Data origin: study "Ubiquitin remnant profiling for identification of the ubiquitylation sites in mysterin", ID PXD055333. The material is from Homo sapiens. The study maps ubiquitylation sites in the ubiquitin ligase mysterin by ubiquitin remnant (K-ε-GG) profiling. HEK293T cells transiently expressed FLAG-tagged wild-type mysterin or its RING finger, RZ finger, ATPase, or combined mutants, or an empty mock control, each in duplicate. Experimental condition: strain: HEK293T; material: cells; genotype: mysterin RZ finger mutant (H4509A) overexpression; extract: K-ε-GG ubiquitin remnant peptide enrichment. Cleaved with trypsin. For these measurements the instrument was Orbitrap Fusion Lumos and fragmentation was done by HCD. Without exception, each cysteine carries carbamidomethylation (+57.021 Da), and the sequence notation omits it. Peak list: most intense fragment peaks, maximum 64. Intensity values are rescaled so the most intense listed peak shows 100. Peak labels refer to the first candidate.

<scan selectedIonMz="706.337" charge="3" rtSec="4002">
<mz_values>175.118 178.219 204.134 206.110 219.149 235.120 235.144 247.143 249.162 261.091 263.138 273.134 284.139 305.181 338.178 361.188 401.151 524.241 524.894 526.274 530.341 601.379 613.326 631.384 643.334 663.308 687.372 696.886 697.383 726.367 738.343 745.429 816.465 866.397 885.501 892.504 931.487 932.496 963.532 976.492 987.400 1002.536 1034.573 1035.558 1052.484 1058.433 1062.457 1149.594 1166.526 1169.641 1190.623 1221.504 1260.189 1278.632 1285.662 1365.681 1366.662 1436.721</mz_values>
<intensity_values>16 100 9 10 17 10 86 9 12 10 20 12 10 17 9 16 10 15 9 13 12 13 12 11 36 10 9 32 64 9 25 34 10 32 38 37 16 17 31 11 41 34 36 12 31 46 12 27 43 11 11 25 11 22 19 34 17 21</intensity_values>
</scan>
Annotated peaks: 175.118 [y1], 235.144 [a2], 263.138 [b2], 631.384 [y4], 745.429 [y5], 892.504 [y6], 963.532 [y7], 1034.573 [y8], 1149.594 [y9], 1278.632 [y10], 1365.681 [y11], 1436.721 [y12]
Assignment: YVGTMEASEDAAFNK(+114.04)ITR (99%)
Modified residues: a diglycine remnant of ubiquitin on K15; Molecular formula: C90H141N25O32S; Monoisotopic mass: 2115.9895 Da; Backbone bonds with an ion: 11 of 17; Source protein: Ankyrin repeat domain-containing protein 27 (ANKRD27, Q96NW4); Residues: 227-244; Protein's organism: Homo sapiens; Neutral mass: 2115.989 Da; Residues the ladder does not order: Y1-V2, G3-E6, K15-T17
Likely co-fragmented peptide: FVNWQVDGEYR (2+, m/z 706.83): 247.143 [b2], 361.188 [b3], 524.241 [y4], 738.343 [y6], 866.397 [y7], 1166.526 [y9]